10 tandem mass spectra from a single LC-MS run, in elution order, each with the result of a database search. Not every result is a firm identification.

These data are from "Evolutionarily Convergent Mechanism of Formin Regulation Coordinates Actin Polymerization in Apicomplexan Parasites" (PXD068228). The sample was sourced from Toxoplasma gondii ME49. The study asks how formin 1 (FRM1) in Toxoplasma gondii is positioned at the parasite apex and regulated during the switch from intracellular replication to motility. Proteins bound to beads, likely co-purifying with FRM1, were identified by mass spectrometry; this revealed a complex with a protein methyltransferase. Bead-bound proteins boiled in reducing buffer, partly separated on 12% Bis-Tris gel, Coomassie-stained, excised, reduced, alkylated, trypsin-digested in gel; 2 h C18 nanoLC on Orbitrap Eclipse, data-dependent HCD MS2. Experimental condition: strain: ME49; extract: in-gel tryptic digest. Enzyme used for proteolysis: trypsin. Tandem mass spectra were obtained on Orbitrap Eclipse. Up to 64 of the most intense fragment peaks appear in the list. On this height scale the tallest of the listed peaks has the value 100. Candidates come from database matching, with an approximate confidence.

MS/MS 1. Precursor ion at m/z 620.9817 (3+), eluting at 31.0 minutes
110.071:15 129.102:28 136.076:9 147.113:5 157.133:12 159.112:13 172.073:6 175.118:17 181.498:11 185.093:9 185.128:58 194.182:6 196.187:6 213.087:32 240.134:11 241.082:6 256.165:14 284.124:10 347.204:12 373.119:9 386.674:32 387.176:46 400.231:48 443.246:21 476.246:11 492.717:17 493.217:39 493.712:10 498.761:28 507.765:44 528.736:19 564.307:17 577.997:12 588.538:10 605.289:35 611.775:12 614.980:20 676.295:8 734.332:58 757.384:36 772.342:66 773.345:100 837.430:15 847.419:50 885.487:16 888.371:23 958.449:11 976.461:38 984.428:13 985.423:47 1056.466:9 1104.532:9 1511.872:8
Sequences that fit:
1. DVANLMIEKLTDDIDR [moderate]
2. DVANLMIKELTDDIDR [very low]
These differ by one swap of neighbours.
Fragment matches, taking the likeliest candidate:
175.12	y1
498.76	b9-H2O++
507.77	b9++
564.31	b10++
614.98	precursor-H2O+++
734.33	y6
757.38	b7
847.42	y7
1104.53	y9

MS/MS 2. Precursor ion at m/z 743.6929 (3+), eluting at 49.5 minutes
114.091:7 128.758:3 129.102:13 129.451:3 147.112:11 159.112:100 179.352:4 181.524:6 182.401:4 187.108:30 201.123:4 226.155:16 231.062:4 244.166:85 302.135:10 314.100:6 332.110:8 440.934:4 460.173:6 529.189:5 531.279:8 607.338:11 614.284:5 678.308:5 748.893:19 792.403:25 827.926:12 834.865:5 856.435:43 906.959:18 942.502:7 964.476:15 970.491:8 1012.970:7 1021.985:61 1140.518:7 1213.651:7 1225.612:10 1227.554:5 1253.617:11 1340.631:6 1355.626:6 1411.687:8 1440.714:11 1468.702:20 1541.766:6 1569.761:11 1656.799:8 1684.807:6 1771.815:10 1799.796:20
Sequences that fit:
1. SVDDTGASPADERDASLQGIPK [high]
Mass error: +0.5 ppm | Backbone bonds with an ion: 10 of 21 | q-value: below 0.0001
Fragment matches:
129.10	y1-H2O
147.11	y1
159.11	a2
187.11	b2
201.12	SL internal
226.16	y2-H2O
231.06	DD internal
244.17	y2
302.14	b3
314.10	DDT-H2O internal
332.11	DDT internal
607.34	y11++
748.89	y14++
792.40	y15++
827.93	y16++
856.44	y17++
906.96	y18++
964.48	y19++
1012.97	y20-H2O++
1021.99	y20++
1213.65	y11

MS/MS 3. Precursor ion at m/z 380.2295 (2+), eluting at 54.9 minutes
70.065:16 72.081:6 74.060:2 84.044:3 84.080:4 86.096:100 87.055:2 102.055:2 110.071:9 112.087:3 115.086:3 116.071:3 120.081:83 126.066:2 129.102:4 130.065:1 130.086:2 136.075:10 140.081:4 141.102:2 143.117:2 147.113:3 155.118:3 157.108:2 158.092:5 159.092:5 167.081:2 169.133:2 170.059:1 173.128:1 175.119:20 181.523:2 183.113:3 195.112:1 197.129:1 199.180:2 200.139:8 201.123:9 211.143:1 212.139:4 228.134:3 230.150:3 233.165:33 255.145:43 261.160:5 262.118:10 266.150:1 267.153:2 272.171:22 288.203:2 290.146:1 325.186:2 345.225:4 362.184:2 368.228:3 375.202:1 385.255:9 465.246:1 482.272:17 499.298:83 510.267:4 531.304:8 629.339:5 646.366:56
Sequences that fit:
1. LFAVGPR [moderate]
Fragment matches:
70.07	P immonium
72.08	V immonium
86.10	L/I immonium
112.09	R-NH3 immonium
120.08	F immonium
157.11	y1-H2O
158.09	y1-NH3
175.12	y1
228.13	AVG internal
233.17	a2
255.15	y2-NH3
261.16	b2
272.17	y2
325.19	AVGP internal
375.20	FAVG internal
482.27	y5-NH3
499.30	y5
629.34	y6-NH3
646.37	y6

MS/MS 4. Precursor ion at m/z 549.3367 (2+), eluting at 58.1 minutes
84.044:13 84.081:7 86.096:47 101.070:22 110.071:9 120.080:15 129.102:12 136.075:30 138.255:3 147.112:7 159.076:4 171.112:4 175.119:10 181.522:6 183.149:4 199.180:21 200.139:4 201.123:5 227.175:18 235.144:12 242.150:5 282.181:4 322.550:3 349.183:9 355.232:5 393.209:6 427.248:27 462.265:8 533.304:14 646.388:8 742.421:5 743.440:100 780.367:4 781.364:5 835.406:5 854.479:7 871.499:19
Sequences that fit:
1. LLQPIAISSR [very high]
Mass error: -1.5 ppm | Backbone bonds with an ion: 7 of 9 | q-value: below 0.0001
Fragment matches:
84.04	Q-NH3 immonium
86.10	L/I immonium
101.07	Q immonium
175.12	y1
199.18	a2
201.12	IS internal
227.18	b2
242.15	LQ internal
282.18	PIA internal
349.18	y3
355.23	b3
427.25	y8-H2O++
462.27	y4
533.30	y5
646.39	y6
743.44	y7
854.48	y8-NH3
871.50	y8

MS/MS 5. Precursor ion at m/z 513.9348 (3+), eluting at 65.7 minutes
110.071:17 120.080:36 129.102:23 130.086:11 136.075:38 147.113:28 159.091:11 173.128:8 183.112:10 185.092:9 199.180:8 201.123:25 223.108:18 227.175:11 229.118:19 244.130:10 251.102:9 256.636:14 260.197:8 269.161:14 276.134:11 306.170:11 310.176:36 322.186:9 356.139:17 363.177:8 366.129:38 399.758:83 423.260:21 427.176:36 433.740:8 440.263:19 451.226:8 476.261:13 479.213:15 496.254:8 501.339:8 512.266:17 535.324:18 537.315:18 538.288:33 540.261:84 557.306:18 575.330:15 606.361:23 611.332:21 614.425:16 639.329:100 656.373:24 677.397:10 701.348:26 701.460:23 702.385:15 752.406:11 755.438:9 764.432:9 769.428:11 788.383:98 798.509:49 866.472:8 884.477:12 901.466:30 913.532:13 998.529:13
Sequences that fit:
1. M[Oxidation]AHALVLSYDLYK [very high]
Mass error: +1.5 ppm | Backbone bonds with an ion: 10 of 12 | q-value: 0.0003
Fragment matches:
110.07	H immonium
129.10	y1-H2O
130.09	y1-NH3
136.08	Y immonium
147.11	y1
173.13	LS-CO internal
183.11	LS-H2O internal
201.12	LS internal
223.11	SY-CO internal
229.12	DL internal
251.10	SY internal
310.18	y2
356.14	b3
363.18	b4-CH4SO
366.13	SYD internal
423.26	y3
427.18	b4
476.26	b5-CH4SO
479.21	LSYD internal
512.27	a5
538.29	y4
540.26	b5
575.33	b6-CH4SO
611.33	a6
639.33	b6
701.35	y5
752.41	b7
788.38	y6
901.47	y7
Another precursor seems to contribute: LAHGYFSSAAGFALK/3 at m/z 513.94, with y2 260.20, b3 322.19, y5 535.32, y6 606.36, y7 677.40, y8 764.43, y10 998.53

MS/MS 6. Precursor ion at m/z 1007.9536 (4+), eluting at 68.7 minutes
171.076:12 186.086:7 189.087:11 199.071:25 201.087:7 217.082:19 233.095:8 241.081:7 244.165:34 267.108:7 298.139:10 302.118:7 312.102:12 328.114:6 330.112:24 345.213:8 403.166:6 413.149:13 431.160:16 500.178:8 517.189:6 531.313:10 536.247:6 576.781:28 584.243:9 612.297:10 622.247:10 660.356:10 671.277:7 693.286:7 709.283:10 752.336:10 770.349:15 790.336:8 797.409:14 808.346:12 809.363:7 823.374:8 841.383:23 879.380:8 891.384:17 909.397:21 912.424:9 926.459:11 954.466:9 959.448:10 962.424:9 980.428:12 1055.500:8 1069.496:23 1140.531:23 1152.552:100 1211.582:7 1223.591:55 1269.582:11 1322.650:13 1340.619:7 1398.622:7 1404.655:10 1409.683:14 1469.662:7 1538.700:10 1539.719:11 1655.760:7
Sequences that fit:
1. ESMTSDGQESVAPYGHESVALDAEESVAPEEHESVTPK [high]
Mass error: +2.5 ppm | Backbone bonds with an ion: 12 of 37 | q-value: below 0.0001
Fragment matches:
186.09	GQ internal
189.09	a2
199.07	b2-H2O
201.09	AE internal
217.08	b2
233.10	MT internal
244.17	y2
267.11	HE internal
298.14	APE internal
330.11	b3-H2O
345.21	y3
431.16	b4-H2O
531.31	y5
576.78	y10++
584.24	PYGHE internal
612.30	y11++
622.25	PEEHE internal
660.36	y6
671.28	PYGHES internal
709.28	PEEHES internal
797.41	y7
926.46	y8
1055.50	y9
1152.55	y10
1223.59	y11
1322.65	y12
1409.68	y13

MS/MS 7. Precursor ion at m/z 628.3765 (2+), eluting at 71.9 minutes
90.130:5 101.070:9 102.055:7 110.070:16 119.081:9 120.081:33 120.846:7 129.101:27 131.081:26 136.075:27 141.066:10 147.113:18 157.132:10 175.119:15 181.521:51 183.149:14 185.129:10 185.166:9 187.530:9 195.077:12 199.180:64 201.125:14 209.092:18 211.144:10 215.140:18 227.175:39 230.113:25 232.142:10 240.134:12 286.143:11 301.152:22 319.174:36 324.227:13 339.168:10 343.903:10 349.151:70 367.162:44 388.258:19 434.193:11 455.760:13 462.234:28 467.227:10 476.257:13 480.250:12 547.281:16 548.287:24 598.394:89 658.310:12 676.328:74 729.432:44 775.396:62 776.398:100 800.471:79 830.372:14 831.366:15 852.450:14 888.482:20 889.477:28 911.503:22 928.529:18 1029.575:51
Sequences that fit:
1. LLTQAMPILQK [very high]
Mass error: +1.2 ppm | Backbone bonds with an ion: 7 of 10 | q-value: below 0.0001
Fragment matches:
101.07	Q immonium
129.10	y1-H2O
147.11	y1
199.18	a2
227.18	b2
301.15	TQA internal
324.23	PIL internal
388.26	y3
598.39	y5
729.43	y6
800.47	y7
911.50	y8-NH3
928.53	y8
1029.58	y9

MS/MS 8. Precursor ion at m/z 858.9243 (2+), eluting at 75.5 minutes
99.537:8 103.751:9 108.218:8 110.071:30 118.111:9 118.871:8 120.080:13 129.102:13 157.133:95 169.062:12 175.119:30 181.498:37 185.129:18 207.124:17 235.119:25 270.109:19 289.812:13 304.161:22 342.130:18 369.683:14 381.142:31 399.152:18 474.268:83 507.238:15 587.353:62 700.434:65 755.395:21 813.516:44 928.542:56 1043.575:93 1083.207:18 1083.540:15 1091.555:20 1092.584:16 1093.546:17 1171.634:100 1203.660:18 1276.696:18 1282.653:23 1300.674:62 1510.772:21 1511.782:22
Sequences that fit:
1. EGTEEQDDILIAVER [high]
Mass error: +7.4 ppm | Backbone bonds with an ion: 10 of 14 | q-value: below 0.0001
Fragment matches:
157.13	IA-CO internal
169.06	b2-H2O
175.12	y1
185.13	IA internal
270.11	b3-H2O
304.16	y2
399.15	b4-H2O
474.27	y4
587.35	y5
700.43	y6
813.52	y7
928.54	y8
1043.58	y9
1171.63	y10
1282.65	y11-H2O
1300.67	y11

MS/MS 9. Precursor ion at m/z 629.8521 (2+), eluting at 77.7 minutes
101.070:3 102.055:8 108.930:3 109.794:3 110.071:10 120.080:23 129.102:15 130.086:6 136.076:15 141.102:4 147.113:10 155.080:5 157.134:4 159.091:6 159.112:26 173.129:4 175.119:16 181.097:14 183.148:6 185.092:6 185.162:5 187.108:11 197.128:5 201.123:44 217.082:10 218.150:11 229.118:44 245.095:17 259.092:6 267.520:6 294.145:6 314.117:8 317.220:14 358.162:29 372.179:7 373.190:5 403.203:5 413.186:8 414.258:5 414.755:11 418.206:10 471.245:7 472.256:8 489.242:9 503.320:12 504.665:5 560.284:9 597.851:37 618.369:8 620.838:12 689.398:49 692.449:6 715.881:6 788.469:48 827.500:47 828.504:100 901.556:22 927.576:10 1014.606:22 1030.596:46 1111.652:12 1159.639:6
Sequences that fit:
1. EVELARC[Carbamidomethyl]LLR [high]
Mass error: +2.6 ppm | Backbone bonds with an ion: 4 of 9 | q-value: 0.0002
Fragment matches:
102.06	a1
175.12	y1
201.12	a2
229.12	b2
358.16	b3
471.25	b4
620.84	precursor-H2O++
788.47	y6
901.56	y7
1030.60	y8
1111.65	y9-H2O

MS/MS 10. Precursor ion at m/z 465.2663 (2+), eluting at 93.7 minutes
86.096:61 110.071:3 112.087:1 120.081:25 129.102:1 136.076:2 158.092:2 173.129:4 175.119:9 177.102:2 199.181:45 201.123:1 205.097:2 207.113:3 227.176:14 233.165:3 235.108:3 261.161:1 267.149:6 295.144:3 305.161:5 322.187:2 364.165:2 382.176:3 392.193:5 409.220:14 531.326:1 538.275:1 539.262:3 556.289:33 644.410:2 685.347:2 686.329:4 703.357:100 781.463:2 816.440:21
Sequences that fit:
1. LLFFSFR [very high]
Mass error: +1.0 ppm | Backbone bonds with an ion: 6 of 6 | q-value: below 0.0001
Fragment matches:
86.10	L/I immonium
112.09	R-NH3 immonium
120.08	F immonium
158.09	y1-NH3
175.12	y1
199.18	a2
207.11	FS-CO internal
227.18	b2
233.17	LF-CO internal
235.11	FS internal
261.16	LF internal
267.15	FF-CO internal
295.14	FF internal
305.16	y2-NH3
322.19	y2
364.17	FFS-H2O internal
382.18	FFS internal
392.19	y3-NH3
409.22	y3
538.28	y4-H2O
539.26	y4-NH3
556.29	y4
685.35	y5-H2O
686.33	y5-NH3
703.36	y5
816.44	y6